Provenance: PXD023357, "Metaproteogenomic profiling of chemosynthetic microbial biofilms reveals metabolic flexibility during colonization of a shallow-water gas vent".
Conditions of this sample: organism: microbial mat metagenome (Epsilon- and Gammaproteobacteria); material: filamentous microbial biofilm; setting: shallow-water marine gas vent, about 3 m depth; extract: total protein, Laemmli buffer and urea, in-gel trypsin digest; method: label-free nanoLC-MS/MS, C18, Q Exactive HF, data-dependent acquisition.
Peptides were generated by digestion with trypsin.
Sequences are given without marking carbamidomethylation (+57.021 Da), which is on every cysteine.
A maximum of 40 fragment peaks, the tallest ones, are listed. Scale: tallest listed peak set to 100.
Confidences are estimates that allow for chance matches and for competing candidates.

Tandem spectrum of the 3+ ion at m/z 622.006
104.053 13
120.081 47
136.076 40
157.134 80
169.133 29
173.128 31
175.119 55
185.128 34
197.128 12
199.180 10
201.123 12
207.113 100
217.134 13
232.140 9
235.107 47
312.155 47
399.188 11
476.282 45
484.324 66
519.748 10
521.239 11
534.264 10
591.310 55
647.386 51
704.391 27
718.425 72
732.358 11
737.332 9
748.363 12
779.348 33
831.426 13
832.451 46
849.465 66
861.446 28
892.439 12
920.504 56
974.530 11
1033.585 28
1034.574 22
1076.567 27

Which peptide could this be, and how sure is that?
SFVSPVDVLAMAYPVLR
Reliability: firm
Not ruled out: none

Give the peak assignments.
mz,ion
207.113,a2
157.134,int LA-CO
718.425,y6
849.465,y7
484.324,y4
920.504,y8
175.119,y1
647.386,y5
235.107,b2
120.081,immonium F
312.155,int PVD
136.076,immonium Y
185.128,int LA
169.133,int PV-CO
1033.585,y9
831.426,b8
104.053,immonium M
197.128,int PV
399.188,int SPVD
732.358,b7
Likely co-fragmented peptide: AHPDIMNILLQVMDGAK (3+), giving y5 521.239, b5 534.264, y7 748.363, b7 779.348, y8 861.446, b8 892.439, y9 974.530